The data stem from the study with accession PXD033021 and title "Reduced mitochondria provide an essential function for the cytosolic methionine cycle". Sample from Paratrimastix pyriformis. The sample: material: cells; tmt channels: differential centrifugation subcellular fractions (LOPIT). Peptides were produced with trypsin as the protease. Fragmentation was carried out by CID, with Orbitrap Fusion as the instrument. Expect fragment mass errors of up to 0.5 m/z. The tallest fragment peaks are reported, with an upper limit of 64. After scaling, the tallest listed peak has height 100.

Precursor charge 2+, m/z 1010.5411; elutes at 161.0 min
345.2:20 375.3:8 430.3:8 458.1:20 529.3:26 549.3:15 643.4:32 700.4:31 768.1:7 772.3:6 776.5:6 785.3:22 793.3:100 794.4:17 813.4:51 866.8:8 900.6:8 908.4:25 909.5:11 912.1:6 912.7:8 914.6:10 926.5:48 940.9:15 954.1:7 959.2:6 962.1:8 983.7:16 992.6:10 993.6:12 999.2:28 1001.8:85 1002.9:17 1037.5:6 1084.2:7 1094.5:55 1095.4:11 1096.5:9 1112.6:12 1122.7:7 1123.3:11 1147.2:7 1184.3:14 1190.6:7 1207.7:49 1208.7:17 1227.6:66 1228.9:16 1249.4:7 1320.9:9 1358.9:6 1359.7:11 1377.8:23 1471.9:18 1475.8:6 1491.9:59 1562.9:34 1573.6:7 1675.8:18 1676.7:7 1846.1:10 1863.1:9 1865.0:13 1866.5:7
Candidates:
1) [TMT6plex]-DLANGILGEDMINFLR | 0.99
Elemental formula: C86[13C]4H147N22[15N]O27S
Calculated mass: 2019.0662 Da
Bonds covered: 13 of 15
Protein match: Nucleolar protein 56 (PAPYR_10545, A0ABQ8UBD6)
Position in protein: 878-893
Precursor neutral mass: 2019.068 Da
Termini: one end was not made by the enzyme
Identified fragments: 549.3 y4; 793.3 y6; 908.4 y7; 1037.5 y8; 1094.5 y9; 1207.7 y10; 1320.9 y11; 1377.8 y12; 1491.9 y13; 1562.9 y14; 1675.8 y15; 345.2 b1; 458.1 b2; 529.3 b3; 643.4 b4; 700.4 b5; 813.4 b6; 926.5 b7; 983.7 b8; 1112.6 b9; 1227.6 b10; 1358.9 b11; 1471.9 b12; 1846.1 b15; 776.5 y6-NH3; 1190.6 y10-NH3; 1359.7 y12-H2O; 430.3 a2; 785.3 a6; 1001.8 parent-H2O++; 794.4 y6 isotope; 1095.4 y9 isotope; 1208.7 y10 isotope; 1676.7 y15 isotope